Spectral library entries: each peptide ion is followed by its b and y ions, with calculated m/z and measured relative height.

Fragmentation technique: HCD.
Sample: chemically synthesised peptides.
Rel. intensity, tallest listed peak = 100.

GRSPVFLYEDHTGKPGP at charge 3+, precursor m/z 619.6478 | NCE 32
116.071 40 y(1)
173.092 27 y(2)
214.130 9 b(2)
270.145 100 y(3)
301.162 10 b(3)
322.679 7 b(6)(2+)
347.188 39 y(7)(2+)
379.221 15 b(7)(2+)
398.240 5 y(4)
404.701 26 y(8)(2+)
455.261 25 y(5)
460.753 3 b(8)(2+)
469.222 13 y(9)(2+)
497.283 40 b(5)
550.754 23 y(10)(2+)
556.309 47 y(6)
607.296 5 y(11)(2+)
644.352 79 b(6)
651.317 22 b(11)(2+)
680.830 9 y(12)(2+)
693.368 25 y(7)
701.841 22 b(12)(2+)
730.352 13 b(13)(2+)
757.436 78 b(7)
778.891 7 y(14)(2+)
794.399 52 b(14)(2+)
808.395 21 y(8)
871.436 18 b(16)(2+)
920.499 25 b(8)
937.437 16 y(9)
1049.542 22 b(9)
1100.501 13 y(10)
1164.568 55 b(10)
1213.585 3 y(11)

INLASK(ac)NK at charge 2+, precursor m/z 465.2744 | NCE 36
147.113 8 y(1)
228.134 100 b(2)
261.156 50 y(2)
341.218 9 b(3)
431.261 28 y(3)
518.293 76 y(4)
589.330 71 y(5)
702.414 44 y(6)
816.457 28 y(7)

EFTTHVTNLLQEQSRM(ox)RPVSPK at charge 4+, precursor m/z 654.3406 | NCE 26
147.113 12 y(1)
277.118 12 b(2)
634.007 25 y(16)(3+)
665.848 12 y(11)(2+)
667.030 38 y(17)(3+)
712.716 50 y(18)(3+)
729.878 88 y(12)(2+)
746.399 38 y(19)(3+)
780.081 100 y(20)(3+)
786.420 38 y(13)(2+)
791.066 12 b(20)(3+)
823.417 12 b(21)(3+)
842.962 12 y(14)(2+)

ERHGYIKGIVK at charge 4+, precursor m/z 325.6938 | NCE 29
147.113 79 y(1)
180.136 3 y(3)(2+)
212.109 33 b(3)(2+)
240.619 13 b(4)(2+)
246.181 91 y(2)
272.694 2 y(5)(2+)
286.151 24 b(2)
314.503 6 b(8)(3+)
322.151 34 b(5)(2+)
329.237 5 y(6)(2+)
338.875 3 y(9)(3+)
359.265 8 y(3)
378.693 10 b(6)(2+)
385.221 5 b(10)(3+)
410.768 2 y(7)(2+)
416.287 64 y(4)
423.210 10 b(3)
439.279 5 y(8)(2+)
442.741 5 b(7)(2+)
471.251 34 b(8)(2+)
480.231 45 b(4)
527.793 6 b(9)(2+)
544.382 20 y(5)
643.295 100 b(5)
657.466 7 y(6)
756.379 22 b(6)
941.495 3 b(8)

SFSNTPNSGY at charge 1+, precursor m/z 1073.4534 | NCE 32
182.081 5 y(1)
235.108 12 b(2)
239.103 2 y(2)
322.140 4 b(3)
326.135 5 y(3)
436.183 3 b(4)
440.178 9 y(4)
537.230 100 y(5)
638.278 11 y(6)

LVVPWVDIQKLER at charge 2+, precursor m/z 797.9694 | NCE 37
175.119 15 y(1)
213.160 92 b(2)
304.162 5 y(2)
312.228 5 b(3)
417.246 8 y(3)
451.259 2 y(7)(2+)
500.793 5 y(8)(2+)
545.341 10 y(4)
593.833 17 y(9)(2+)
642.359 48 y(10)(2+)
673.399 19 y(5)
691.893 3 y(11)(2+)
786.483 55 y(6)
901.510 70 y(7)
1000.579 78 y(8)
1186.658 36 y(9)
1283.711 100 y(10)
1382.779 6 y(11)

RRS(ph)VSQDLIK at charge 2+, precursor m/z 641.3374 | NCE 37
147.113 23 y(1)
260.197 11 y(2)
313.210 8 b(2)
373.281 7 y(3)
455.201 100 b(7)(2+)
488.308 2 y(4)
511.743 22 b(8)(2+)
568.285 3 b(9)(2+)
579.276 3 b(4)
666.308 2 b(5)
703.398 2 y(6)
909.394 12 b(7)
1022.478 8 b(8)
1135.562 2 b(9)

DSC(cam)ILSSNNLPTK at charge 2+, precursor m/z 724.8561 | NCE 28
147.113 11 y(1)
203.066 4 b(2)
248.160 6 y(2)
345.213 100 y(3)
363.097 71 b(3)
387.211 4 y(7)(2+)
458.297 9 y(4)
476.181 40 b(4)
572.340 4 y(5)
589.265 13 b(5)
623.827 5 y(11)(2+)
676.297 3 b(6)
686.383 10 y(6)
773.415 29 y(7)
860.447 100 y(8)
973.531 96 y(9)
991.415 3 b(9)
1086.615 20 y(10)
1104.499 8 b(10)
1246.646 2 y(11)

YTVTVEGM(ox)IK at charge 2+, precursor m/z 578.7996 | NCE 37
147.113 36 y(1)
260.197 34 y(2)
265.118 100 b(2)
346.686 2 y(6)(2+)
364.187 4 b(3)
407.232 17 y(3)
464.254 72 y(4)
593.296 85 y(5)
692.365 60 y(6)
793.412 100 y(7)
892.481 47 y(8)
993.529 17 y(9)

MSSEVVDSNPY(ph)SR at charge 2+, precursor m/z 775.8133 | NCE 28
219.080 6 b(2)
435.154 20 b(4)
505.181 6 y(3)
534.223 20 b(5)
602.233 61 y(4)
633.291 4 b(6)
716.276 17 y(5)
803.308 40 y(6)
918.335 82 y(7)
1017.404 100 y(8)
1116.472 31 y(9)
1245.515 4 y(10)
1332.547 5 y(11)